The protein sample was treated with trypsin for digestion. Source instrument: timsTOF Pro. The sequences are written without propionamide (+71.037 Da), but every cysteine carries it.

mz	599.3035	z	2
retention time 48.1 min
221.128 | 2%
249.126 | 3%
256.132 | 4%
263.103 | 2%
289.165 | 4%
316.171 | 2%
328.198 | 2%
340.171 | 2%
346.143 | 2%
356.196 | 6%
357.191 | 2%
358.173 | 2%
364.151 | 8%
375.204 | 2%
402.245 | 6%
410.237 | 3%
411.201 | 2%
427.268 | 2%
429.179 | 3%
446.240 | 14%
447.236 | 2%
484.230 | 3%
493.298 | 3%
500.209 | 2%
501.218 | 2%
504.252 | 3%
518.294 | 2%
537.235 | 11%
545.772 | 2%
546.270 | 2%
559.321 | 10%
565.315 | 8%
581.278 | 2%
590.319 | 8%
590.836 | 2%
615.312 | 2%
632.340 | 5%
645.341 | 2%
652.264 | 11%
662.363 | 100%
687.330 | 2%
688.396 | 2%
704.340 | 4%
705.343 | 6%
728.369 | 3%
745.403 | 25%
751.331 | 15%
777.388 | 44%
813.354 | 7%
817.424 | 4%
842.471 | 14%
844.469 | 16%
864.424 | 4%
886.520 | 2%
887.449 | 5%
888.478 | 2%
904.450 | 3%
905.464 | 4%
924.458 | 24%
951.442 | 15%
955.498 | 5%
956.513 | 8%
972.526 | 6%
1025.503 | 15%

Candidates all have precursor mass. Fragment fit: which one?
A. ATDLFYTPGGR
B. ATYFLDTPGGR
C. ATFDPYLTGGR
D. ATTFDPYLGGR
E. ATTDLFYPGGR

Answer: D

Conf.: confident, 99%
Assigned peaks: internal TF-CO = 221.128, internal TF = 249.126, b3-H2O = 256.132, internal FD = 263.103, y3 = 289.165, internal TFD-H2O = 346.143, internal TFD = 364.151, y4 = 402.245, y9-H2O++ = 504.252, y5 = 565.315, y6-NH3 = 645.341, y6 = 662.363, y7 = 777.388, y8 = 924.458, y9 = 1025.503